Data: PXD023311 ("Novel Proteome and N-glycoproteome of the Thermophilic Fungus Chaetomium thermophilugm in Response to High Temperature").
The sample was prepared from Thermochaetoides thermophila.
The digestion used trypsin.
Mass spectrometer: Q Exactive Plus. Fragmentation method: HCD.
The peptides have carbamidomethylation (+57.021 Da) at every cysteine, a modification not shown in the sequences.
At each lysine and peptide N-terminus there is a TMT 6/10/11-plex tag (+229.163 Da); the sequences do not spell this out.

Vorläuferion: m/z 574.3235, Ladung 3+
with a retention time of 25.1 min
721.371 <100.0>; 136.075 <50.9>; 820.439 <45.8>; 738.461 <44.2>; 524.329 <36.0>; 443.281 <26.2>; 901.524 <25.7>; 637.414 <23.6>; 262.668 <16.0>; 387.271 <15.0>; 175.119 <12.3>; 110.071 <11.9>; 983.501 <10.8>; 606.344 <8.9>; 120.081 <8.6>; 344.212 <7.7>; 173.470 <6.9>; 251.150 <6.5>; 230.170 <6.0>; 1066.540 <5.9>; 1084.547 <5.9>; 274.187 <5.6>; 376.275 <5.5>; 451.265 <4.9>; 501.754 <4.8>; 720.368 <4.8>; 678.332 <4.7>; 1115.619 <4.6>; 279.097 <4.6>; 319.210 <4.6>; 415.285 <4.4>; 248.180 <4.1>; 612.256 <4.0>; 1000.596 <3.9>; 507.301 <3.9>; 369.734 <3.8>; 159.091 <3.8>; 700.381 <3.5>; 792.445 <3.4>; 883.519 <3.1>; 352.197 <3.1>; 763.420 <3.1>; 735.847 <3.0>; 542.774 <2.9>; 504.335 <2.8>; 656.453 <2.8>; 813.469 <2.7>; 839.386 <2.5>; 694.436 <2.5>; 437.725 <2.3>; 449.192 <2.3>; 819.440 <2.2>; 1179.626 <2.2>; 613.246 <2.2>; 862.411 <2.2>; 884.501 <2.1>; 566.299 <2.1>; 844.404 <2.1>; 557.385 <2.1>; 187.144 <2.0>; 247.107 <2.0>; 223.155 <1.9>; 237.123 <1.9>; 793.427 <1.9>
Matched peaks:
- 721.37: b_4
- 136.08: immonium Y
- 820.44: b_5
- 738.46: y_6
- 524.33: y_4
- 443.28: b_2
- 901.52: y_7
- 637.41: y_5
- 262.67: y_4(2+)
- 387.27: y_3
- 175.12: y_1
- 110.07: immonium H
- 983.50: b_6
- 606.34: b_3
- 344.21: b_1
- 251.15: internal-LH
- 230.17: tag ion
- 1066.54: b_7-H2O
- 1084.55: b_7
- 274.19: y_2
- 451.27: y_7(2+)
- 1115.62: y_9
- 279.10: internal-YD
- 319.21: y_5(2+)
- 415.29: a_2
- 1000.60: y_8
- 507.30: y_4-NH3
- 369.73: y_6(2+)
- 792.45: a_5
- 883.52: y_7-H2O
- 352.20: internal-TLH
- 1179.63: b_8-H2O
- 884.50: y_7-NH3
- 223.16: internal-LH-CO
Interpretation: NVYDVYTLHLVR
Estimated confidence: 99%
Not ruled out: none close
PTMs: only the fixed ones
Precursor mass error: -1.4 ppm
Share of listed intensity explained: 84%
Bonds covered: 11 of 11
From protein: Cullin-1 (CTHT_0039150, G0S3W8)
Precursor neutral mass: 1719.949 Da
Order not fixed by the main ion series: none